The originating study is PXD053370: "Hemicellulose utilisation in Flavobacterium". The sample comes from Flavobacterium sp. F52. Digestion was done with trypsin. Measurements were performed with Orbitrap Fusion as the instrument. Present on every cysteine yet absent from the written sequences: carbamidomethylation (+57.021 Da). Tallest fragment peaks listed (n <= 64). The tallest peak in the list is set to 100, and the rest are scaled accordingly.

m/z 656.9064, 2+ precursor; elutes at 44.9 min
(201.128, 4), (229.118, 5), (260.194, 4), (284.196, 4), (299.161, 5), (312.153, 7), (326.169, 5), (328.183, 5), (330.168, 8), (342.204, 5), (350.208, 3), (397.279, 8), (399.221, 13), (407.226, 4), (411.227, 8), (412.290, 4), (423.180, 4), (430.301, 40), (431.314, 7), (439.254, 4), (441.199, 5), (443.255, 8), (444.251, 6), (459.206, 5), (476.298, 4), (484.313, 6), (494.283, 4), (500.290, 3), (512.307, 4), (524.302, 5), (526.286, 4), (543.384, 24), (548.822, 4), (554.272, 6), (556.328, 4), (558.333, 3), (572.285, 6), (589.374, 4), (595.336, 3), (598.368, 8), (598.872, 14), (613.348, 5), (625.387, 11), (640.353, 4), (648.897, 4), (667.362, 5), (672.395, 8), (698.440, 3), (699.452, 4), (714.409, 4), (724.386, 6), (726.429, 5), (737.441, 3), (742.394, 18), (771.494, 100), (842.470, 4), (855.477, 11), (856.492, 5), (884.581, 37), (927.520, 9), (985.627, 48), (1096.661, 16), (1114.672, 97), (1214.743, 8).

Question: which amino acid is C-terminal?
That is lysine (K).

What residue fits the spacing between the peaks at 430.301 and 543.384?
Taking the difference yields 113.083, in agreement with leucine or isoleucine (L/I), residue mass 113.084.

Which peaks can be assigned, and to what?
y2 = 260.19, y4 = 430.30, y5 = 543.38, y7 = 771.49, y8 = 884.58, y9 = 985.63, y10 = 1114.67, b3 = 328.18, y4-18 = 412.29, y9-18^2+ = 484.31, y10-18 = 1096.66, y11-18^2+ = 598.37, b4-18 = 411.23, b5-18 = 524.30, int(VE) = 229.12, int(LLG) = 284.20, int(VET-18) = 312.15, int(VET) = 330.17, int(LDL) = 342.20, int(LLGL) = 397.28, int(DLLG) = 399.22, int(ETLD) = 459.21

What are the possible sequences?
VVETLDLLGLLK
Est. probability: 0.99

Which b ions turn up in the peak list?
b3.

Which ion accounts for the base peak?
Ion y7 is the peak at m/z 771.494: the last 7 residues (DLLGLLK), charge 1+.

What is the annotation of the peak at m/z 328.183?
The peak at m/z 328.183 belongs to b3, i.e. the first 3 residues (VVE), charge 1+.

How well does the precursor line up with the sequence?
Error in ppm: -2.4 (calculated m/z 656.9080).